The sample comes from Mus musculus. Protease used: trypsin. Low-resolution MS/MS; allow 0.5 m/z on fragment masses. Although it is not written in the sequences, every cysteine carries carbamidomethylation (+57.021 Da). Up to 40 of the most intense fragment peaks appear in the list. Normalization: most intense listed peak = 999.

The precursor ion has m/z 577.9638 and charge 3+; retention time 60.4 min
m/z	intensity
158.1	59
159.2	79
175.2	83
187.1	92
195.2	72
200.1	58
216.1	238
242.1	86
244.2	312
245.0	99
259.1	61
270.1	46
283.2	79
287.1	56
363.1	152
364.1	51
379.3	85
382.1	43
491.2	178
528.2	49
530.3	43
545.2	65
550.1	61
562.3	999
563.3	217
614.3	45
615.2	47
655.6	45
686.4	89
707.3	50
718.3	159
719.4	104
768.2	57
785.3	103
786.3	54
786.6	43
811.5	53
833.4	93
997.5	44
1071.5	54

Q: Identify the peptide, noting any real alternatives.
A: GWLKSNVNDGVAQSTR, 99%

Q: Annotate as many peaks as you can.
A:
562.3 y5
244.2 b2
216.1 a2
563.3 y5 iso1
491.2 y4
718.3 y7
363.1 y3
785.3 b7
833.4 y8
686.4 b6
175.2 y1
159.2 imm(W)
545.2 y5-NH3
259.1 y2-NH3
158.1 y1-NH3
1071.5 b10
786.3 b7 iso1
364.1 y3 iso1
997.5 b9-NH3

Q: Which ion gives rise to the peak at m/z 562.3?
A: mz=562.3; ion=y5; description=the last 5 residues (AQSTR), charge 1+

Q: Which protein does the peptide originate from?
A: Triosephosphate isomerase (Tpi1, P17751), residues 191 to 206.

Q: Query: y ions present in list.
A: y1, y3, y4, y5, y7 and y8.

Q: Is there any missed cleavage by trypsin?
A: 1, after K4.